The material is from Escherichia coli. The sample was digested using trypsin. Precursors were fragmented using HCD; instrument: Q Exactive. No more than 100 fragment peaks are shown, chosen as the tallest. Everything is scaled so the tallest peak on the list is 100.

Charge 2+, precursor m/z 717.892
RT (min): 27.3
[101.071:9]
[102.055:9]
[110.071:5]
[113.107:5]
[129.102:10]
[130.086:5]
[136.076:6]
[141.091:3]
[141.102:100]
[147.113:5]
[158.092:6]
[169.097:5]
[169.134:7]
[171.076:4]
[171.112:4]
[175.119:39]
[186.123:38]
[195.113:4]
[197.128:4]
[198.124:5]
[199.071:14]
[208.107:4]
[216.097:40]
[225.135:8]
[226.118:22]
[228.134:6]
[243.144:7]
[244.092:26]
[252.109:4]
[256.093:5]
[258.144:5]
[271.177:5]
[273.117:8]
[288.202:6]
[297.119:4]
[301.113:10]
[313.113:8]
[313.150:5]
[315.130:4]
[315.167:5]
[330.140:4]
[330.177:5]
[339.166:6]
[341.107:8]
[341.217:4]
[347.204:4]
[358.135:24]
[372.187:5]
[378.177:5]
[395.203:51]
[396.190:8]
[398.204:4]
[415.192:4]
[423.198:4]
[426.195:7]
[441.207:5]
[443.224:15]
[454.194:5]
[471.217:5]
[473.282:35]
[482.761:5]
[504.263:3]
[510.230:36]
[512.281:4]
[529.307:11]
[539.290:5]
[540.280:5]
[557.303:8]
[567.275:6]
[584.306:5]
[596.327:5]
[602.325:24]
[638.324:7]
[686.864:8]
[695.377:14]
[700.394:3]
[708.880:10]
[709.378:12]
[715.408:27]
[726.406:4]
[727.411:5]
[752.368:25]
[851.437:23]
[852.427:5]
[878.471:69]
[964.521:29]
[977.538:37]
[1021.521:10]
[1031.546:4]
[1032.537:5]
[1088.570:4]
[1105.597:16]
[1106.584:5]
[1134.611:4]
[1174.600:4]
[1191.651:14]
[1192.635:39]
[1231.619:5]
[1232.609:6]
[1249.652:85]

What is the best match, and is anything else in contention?
1. (+57.02)-KGSQVYIEGQLR	fairly high

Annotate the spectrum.
* 1249.65 = y11
* 878.47 = y7
* 216.10 = int SQ
* 1192.64 = y10
* 175.12 = y1
* 186.12 = b1
* 977.54 = y8
* 473.28 = y4
* 715.41 = y6
* 602.33 = y5
* 226.12 = b2-NH3
* 1105.60 = y9
* 709.38 = parent-NH3++
* 529.31 = a5
* 708.88 = parent-H2O++
* 101.07 = immonium Q
* 102.06 = immonium E
* 273.12 = int GSQ
* 557.30 = b5
* 225.14 = b2-H2O
* 243.14 = b2
* 136.08 = immonium Y
* 228.13 = int QV
* 158.09 = y1-NH3
* 288.20 = y2
* 372.19 = int GSQV
* 539.29 = b5-H2O
* 540.28 = b5-NH3
* 313.15 = b3-NH3
* 441.21 = b4-NH3
* 330.18 = b3
* 315.17 = int SQV
* 271.18 = y2-NH3
* 1088.57 = y9-NH3
* 315.13 = int EGQ
* 297.12 = int EGQ-H2O

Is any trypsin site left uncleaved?
The chain stayed uncut after K1, which makes 1.